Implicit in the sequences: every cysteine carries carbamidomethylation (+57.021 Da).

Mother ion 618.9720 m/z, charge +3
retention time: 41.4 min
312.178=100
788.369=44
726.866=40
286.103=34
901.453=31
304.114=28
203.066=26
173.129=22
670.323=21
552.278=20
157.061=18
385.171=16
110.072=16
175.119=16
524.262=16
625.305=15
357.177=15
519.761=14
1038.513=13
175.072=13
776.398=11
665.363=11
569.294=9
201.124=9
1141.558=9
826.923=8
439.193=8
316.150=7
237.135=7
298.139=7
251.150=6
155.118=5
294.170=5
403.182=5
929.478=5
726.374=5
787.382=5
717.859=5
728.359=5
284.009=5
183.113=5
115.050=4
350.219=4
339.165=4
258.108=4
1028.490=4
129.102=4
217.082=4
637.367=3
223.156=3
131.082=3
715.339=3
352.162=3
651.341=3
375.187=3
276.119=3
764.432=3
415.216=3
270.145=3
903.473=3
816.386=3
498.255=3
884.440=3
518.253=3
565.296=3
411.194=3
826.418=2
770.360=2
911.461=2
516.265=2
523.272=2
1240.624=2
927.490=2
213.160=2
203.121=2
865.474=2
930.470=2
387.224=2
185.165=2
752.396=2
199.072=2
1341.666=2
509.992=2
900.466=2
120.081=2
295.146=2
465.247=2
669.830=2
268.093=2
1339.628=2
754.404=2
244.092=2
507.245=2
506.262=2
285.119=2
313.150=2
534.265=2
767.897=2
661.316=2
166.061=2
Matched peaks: y1 +R 175.119, y2 +H 312.178, y4 +PN(+0.98) 524.262, y5 +T 625.305, y6 +Y 788.369, y7 +L 901.453, y8 +H 1038.513, y8++ 519.761, y9++ +V 569.294, y11 +SD 1339.628, y11++ 670.323, y12++ +L 726.866, y13++ +V 776.398, y14++ +T 826.923, y15++ +D 884.440, b2 +SD 203.066, b3 +T 304.114, b4 +V 403.182, b5 +L 516.265, y2-H2O 294.170, y6-H2O 770.360, y11-H2O++ 661.316, y12-H2O++ 717.859, b3-H2O 286.103, b4-H2O 385.171, b5-H2O 498.255, a2 175.072, a3 276.119, a4 375.187, TV-CO internal 173.129, TV-H2O internal 183.113, VL-CO internal 185.165, DT-H2O internal 199.072, TV internal 201.124, VL internal 213.160, DT internal 217.082, HL-CO internal 223.156, VH internal 237.135, HL internal 251.150, DTV-H2O internal 298.139, DTV internal 316.150, VHL internal 350.219, DVH internal 352.162, VLSD internal 415.216, SDVH internal 439.193, DVHL internal 465.247, H immonium 110.072
Call: SDTVLSDVHLYTPN(+0.98)HR
Confidence in the match: confident, 99%
Alternatives: n/a
Formula: C80H123N23O28
Monoisotopic mass: 1853.8908 Da
Precursor mass error: +1.8 ppm
Explained intensity: 75%
Backbone bonds with an ion: 13 of 15
Source protein: Methyltransferase-like protein 22 (METTL22, Q9BUU2)
Residues whose order the peaks leave open: S6-D7, P13-N14

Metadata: Species sampled: Homo sapiens. The sample was digested using trypsin. Fragmentation was done with HCD.